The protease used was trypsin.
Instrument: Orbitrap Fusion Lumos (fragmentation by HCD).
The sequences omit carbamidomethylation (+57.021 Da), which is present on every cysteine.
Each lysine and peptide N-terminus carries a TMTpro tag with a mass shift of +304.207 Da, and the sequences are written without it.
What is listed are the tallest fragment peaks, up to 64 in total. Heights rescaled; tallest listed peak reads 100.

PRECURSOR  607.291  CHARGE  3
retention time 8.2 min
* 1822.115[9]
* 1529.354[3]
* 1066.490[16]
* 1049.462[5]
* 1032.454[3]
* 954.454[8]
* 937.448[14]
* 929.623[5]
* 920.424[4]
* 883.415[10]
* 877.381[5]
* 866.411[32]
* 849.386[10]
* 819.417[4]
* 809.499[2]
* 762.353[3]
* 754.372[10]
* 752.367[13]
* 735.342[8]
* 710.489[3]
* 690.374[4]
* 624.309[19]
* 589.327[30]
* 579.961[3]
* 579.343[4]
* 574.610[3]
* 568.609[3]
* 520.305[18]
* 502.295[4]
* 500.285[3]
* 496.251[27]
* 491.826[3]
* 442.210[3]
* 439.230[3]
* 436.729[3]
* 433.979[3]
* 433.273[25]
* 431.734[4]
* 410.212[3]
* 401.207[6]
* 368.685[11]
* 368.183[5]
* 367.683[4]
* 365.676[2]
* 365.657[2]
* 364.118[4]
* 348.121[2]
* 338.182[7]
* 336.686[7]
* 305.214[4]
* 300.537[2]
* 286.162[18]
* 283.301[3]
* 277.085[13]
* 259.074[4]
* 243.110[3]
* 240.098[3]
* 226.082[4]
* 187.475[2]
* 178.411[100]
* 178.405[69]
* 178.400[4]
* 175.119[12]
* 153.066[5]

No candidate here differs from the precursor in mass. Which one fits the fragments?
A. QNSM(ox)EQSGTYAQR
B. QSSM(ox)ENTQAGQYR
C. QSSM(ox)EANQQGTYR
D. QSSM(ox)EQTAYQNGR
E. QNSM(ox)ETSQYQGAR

QSSM(ox)EANQQGTYR, choice C. b and y ions that find a matching peak: 2 for A, 8 for B, 14 for C, 7 for D and 2 for E.

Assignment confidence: secure, 99%
Peak identities:
175.119 → y(1)
243.110 → internal NQ
259.074 → internal M(ox)E-H2O
277.085 → internal M(ox)E
305.214 → intact tag
338.182 → y(2)
348.121 → internal M(ox)EA
364.118 → internal SM(ox)E
367.683 → y(6)-H2O++
433.273 → b(1)
439.230 → y(3)
496.251 → y(4)
502.295 → b(2)-H2O
520.305 → b(2)
579.343 → a(3)
589.327 → b(3)-H2O
624.309 → y(5)
690.374 → b(4)-CH4SO
735.342 → y(6)-NH3
752.367 → y(6)
754.372 → b(4)
819.417 → b(5)-CH4SO
849.386 → y(7)-NH3
866.411 → y(7)
883.415 → b(5)
920.424 → y(8)-NH3
937.448 → y(8)
954.454 → b(6)
1049.462 → y(9)-NH3
1066.490 → y(9)